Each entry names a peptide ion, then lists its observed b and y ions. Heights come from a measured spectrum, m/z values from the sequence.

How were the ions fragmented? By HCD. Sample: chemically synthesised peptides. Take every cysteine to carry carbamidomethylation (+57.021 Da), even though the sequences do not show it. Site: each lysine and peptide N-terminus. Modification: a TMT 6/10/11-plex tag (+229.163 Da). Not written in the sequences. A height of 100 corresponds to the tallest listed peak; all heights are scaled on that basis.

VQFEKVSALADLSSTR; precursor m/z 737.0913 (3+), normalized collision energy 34
<peaks>
175.119 , 23 y1
276.167 , 3 y2
329.239 , 27 b1
363.199 , 3 y3
450.231 , 4 y4
457.297 , 11 b2
545.837 , 20 b5^2
563.315 , 72 y5
595.371 , 25 b6^2
604.366 , 3 b3
638.887 , 19 b7^2
674.405 , 25 b8^2
678.342 , 7 y6
730.948 , 25 b9^2
733.408 , 11 b4
738.933 , 16 y12^2
749.379 , 10 y7
766.466 , 13 b10^2
803.454 , 6 y13^2
823.980 , 100 b11^2
862.463 , 8 y8
876.988 , 8 y14^2
880.522 , 9 b12^2
924.038 , 7 b13^2
941.018 , 19 y15^2
967.554 , 3 b14^2
1018.077 , 9 b15^2
1020.532 , 13 y10
1119.600 , 3 y11
</peaks>

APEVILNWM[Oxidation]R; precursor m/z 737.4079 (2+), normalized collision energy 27
<peaks>
175.119 , 12 y1
301.207 , 100 b1
398.260 , 1 b2
508.234 , 1 y3
527.303 , 12 b3
587.308 , 5 y9^2
622.277 , 2 y4
626.371 , 10 b4
735.361 , 4 y5
739.455 , 13 b5
848.445 , 4 y6
852.539 , 11 b6
947.513 , 7 y7
966.582 , 16 b7
1076.556 , 1 y8
1152.661 , 6 b8
1173.609 , 55 y9
1299.697 , 4 b9
</peaks>

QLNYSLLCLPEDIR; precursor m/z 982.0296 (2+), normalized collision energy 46
<peaks>
175.119 , 57 y1
288.203 , 100 y2
358.229 , 58 b1
403.230 , 4 y3
471.313 , 18 b2
585.356 , 27 b3
629.325 , 6 y5
742.409 , 2 y6
748.419 , 15 b4
835.451 , 21 b5
948.535 , 8 b6
1061.619 , 3 b7
1215.640 , 1 y10
</peaks>

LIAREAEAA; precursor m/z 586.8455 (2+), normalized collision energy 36
<peaks>
161.092 , 24 y2
342.242 , 21 b4^2
343.254 , 36 b1
406.763 , 22 b5^2
442.282 , 13 b6^2
456.338 , 26 b2
506.803 , 100 b7^2
527.375 , 14 b3
542.322 , 40 b8^2
646.315 , 4 y6
717.353 , 15 y7
830.437 , 40 y8
1012.599 , 6 b7
</peaks>

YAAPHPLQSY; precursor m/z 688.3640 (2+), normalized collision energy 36
<peaks>
182.081 , 6 y1
269.113 , 2 y2
385.213 , 47 b5^2
393.234 , 9 b1
397.172 , 4 y3
433.740 , 9 b6^2
464.271 , 23 b2
490.282 , 11 b7^2
535.308 , 100 b3
554.311 , 5 b8^2
607.309 , 8 y5
632.361 , 25 b4
769.419 , 58 b5
841.420 , 1 y7
</peaks>

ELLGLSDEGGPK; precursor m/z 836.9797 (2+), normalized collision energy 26
<peaks>
359.213 , 56 b1
472.297 , 53 b2
473.328 , 33 y2
530.350 , 18 y3
585.381 , 85 b3
587.371 , 59 y4
642.402 , 27 b4
657.877 , 7 y11^2
716.414 , 90 y5
755.486 , 51 b5
831.441 , 16 y6
842.518 , 18 b6
918.473 , 67 y7
957.545 , 89 b7
1031.557 , 18 y8
1086.588 , 45 b8
1088.578 , 100 y9
1143.609 , 11 b9
1200.631 , 26 b10
1201.663 , 58 y10
1314.747 , 36 y11
</peaks>

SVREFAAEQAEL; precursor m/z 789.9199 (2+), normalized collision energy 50
<peaks>
132.102 , 41 y1
317.202 , 100 b1
416.271 , 59 b2
460.264 , 28 b6^2
495.782 , 20 b7^2
560.303 , 17 b8^2
572.372 , 13 b3
701.414 , 17 b4
848.483 , 9 b5
919.520 , 17 b6
990.557 , 20 b7
1119.600 , 17 b8
</peaks>

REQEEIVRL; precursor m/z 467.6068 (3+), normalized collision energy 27
<peaks>
132.102 , 27 y1
193.639 , 27 b1^2
194.139 , 4 y3^2
250.681 , 17 y4^2
258.161 , 81 b2^2
288.203 , 31 y2
322.190 , 25 b3^2
386.711 , 83 b4^2
387.271 , 100 y3
451.232 , 81 b5^2
500.355 , 56 y4
507.775 , 75 b6^2
508.275 , 35 y8^2
515.314 , 15 b2
557.309 , 50 b7^2
629.398 , 40 y5
758.441 , 12 y6
886.499 , 8 y7
1014.542 , 2 b6
</peaks>

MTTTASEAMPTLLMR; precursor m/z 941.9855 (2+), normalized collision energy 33
<peaks>
175.119 , 65 y1
306.159 , 12 y2
361.211 , 100 b1
419.243 , 12 y3
462.258 , 48 b2
532.328 , 8 y4
563.306 , 37 b3
633.375 , 3 y5
664.354 , 36 b4
730.428 , 44 y6
735.391 , 34 b5
822.423 , 17 b6
861.469 , 16 y7
932.506 , 46 y8
951.465 , 34 b7
1022.503 , 49 b8
1061.548 , 13 y9
1148.580 , 31 y10
1153.543 , 57 b9
1219.617 , 26 y11
1320.665 , 25 y12
1351.644 , 6 b11
1421.713 , 24 y13
1464.728 , 4 b12
1522.760 , 37 y14
1577.812 , 3 b13
1708.852 , 5 b14
</peaks>

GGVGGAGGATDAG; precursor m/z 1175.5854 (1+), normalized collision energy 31
<peaks>
287.192 , 10 b1
344.213 , 17 b2
363.151 , 1 y4
443.282 , 47 b3
500.303 , 26 b4
548.231 , 2 y7
557.324 , 32 b5
628.362 , 46 b6
676.290 , 1 y9
685.383 , 25 b7
733.311 , 4 y10
742.405 , 32 b8
813.442 , 38 b9
832.380 , 1 y11
889.401 , 2 y12
914.489 , 18 b10
1029.516 , 100 b11
1100.553 , 19 b12
</peaks>

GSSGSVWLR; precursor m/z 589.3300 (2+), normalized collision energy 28
<peaks>
175.119 , 100 y1
287.192 , 10 b1
288.203 , 5 y2
374.224 , 9 b2
446.238 , 7 y8^2
474.282 , 8 y3
605.309 , 20 b5
704.378 , 92 b6
717.404 , 6 y6
804.436 , 6 y7
890.457 , 72 b7
891.468 , 35 y8
1003.541 , 53 b8
</peaks>

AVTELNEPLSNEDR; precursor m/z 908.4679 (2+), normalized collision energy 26
<peaks>
175.119 , 69 y1
290.146 , 29 y2
301.207 , 51 b1
400.276 , 58 b2
419.188 , 5 y3
501.323 , 23 b3
533.231 , 5 y4
620.263 , 12 y5
630.366 , 48 b4
743.450 , 32 b5
830.400 , 92 y7
857.493 , 31 b6
959.443 , 14 y8
986.536 , 100 b7
1073.486 , 30 y9
1083.588 , 5 b8
1186.570 , 36 y10
1196.672 , 16 b9
1283.704 , 6 b10
1315.612 , 16 y11
1397.747 , 2 b11
1416.660 , 49 y12
1515.729 , 31 y13
1526.790 , 11 b12
1641.817 , 39 b13
</peaks>

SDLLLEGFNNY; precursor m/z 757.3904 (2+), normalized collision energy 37
<peaks>
182.081 , 3 y1
296.124 , 3 y2
317.202 , 3 b1
432.229 , 30 b2
545.313 , 53 b3
658.397 , 100 b4
771.481 , 53 b5
900.524 , 38 b6
957.545 , 42 b7
1104.614 , 5 b8
1218.657 , 4 b9
</peaks>